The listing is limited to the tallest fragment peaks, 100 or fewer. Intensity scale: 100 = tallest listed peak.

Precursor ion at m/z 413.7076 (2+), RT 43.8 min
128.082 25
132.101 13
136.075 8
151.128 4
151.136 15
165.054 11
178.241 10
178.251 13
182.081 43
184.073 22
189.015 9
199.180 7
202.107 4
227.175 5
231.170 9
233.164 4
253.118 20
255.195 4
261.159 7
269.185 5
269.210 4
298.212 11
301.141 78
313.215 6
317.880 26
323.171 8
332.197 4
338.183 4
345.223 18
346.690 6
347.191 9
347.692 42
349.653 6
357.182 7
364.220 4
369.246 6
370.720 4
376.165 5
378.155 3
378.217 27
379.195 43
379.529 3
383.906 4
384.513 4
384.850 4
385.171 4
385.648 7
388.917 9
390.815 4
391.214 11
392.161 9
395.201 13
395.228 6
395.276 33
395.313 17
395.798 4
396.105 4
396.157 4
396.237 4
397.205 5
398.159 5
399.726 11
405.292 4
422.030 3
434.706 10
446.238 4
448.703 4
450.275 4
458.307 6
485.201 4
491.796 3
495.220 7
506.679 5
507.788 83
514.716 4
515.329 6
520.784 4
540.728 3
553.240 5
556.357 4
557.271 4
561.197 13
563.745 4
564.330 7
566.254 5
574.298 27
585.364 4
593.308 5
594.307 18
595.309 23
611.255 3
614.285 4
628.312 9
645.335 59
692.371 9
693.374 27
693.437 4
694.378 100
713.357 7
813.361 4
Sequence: IFAGGQAY
ID confidence: 99%
Modifications: none; Theoretical neutral mass: 825.4021 Da; Precursor mass error: -1.8 ppm; Share of listed intensity explained: 16%; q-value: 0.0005; Protein: Poly(rC)-binding protein 3 (PCBP3, P57721); Protein's organism: Homo sapiens
Interpreted peaks: 136.075 imm(Y) | 182.081 y1+ | 233.164 a2+ | 253.118 y2+ | 261.159 b2+ | 332.197 b3+ | 446.238 b5+ | 495.220 y5+ | 557.271 b6-NH3+ | 566.254 y6+ | 574.298 b6+ | 628.312 b7-NH3+ | 645.335 b7+

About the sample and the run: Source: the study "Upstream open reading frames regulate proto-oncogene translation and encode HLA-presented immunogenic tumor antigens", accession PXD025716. Sample source (organism): Homo sapiens. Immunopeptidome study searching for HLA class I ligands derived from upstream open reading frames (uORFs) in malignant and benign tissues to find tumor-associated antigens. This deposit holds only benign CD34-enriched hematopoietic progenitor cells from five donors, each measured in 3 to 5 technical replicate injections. Recorded for this sample: material: CD34-enriched hematopoietic progenitor cells from mobilized blood; clinical group: benign (no hematological malignancy); extract: HLA class I peptides (W6/32 immunoaffinity); method: nano-LC-MS/MS, Orbitrap Fusion Lumos, CID, positive. Protease: none. Method used for fragmentation: CID.